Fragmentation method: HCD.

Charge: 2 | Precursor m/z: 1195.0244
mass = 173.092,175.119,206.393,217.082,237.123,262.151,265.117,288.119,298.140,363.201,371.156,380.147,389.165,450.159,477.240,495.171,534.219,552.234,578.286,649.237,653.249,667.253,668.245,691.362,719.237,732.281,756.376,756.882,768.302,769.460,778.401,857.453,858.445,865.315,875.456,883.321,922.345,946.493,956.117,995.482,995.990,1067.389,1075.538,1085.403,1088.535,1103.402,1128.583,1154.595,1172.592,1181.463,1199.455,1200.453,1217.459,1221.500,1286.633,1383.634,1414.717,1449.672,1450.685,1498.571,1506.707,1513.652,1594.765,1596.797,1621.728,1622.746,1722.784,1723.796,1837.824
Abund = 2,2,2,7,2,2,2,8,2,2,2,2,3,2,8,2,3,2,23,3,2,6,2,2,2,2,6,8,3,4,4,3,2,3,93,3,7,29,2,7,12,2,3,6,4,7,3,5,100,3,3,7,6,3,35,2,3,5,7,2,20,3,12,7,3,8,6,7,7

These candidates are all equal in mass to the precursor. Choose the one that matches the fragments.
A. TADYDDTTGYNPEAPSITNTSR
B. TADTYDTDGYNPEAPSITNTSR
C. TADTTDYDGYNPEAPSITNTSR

B, that is, TADTYDTDGYNPEAPSITNTSR. Matched fragment ions of the b and y series: 19 for A, 26 for B and 22 for C.

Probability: 99%
Fragment annotation: y1 (175.119) | y2 (262.151) | y3 (363.201) | y4 (477.240) | y5 (578.286) | y6 (691.362) | y7 (778.401) | y8 (875.456) | y9 (946.493) | y10 (1075.538) | y11 (1172.592) | y12 (1286.633) | y13 (1449.672) | y14 (1506.707) | y15 (1621.728) | y16 (1722.784) | y17 (1837.824) | b2 (173.092) | b3 (288.119) | b4 (389.165) | b5 (552.234) | b6 (667.253) | b7 (768.302) | b8 (883.321) | b10 (1103.402) | b11 (1217.459) | y8-H2O (857.453) | y8-NH3 (858.445) | y11-H2O (1154.595) | b4-H2O (371.156) | b5-H2O (534.219) | b6-H2O (649.237) | b8-H2O (865.315) | b9-H2O (922.345) | b10-H2O (1085.403) | b11-H2O (1199.455) | b11-NH3 (1200.453) | int DT (217.082) | int TY-CO (237.123) | int TY (265.117) | int PEA (298.140) | int DTY (380.147) | int DGYN (450.159) | int DTYD (495.171) | y13 isotope (1450.685) | y16 isotope (1723.796)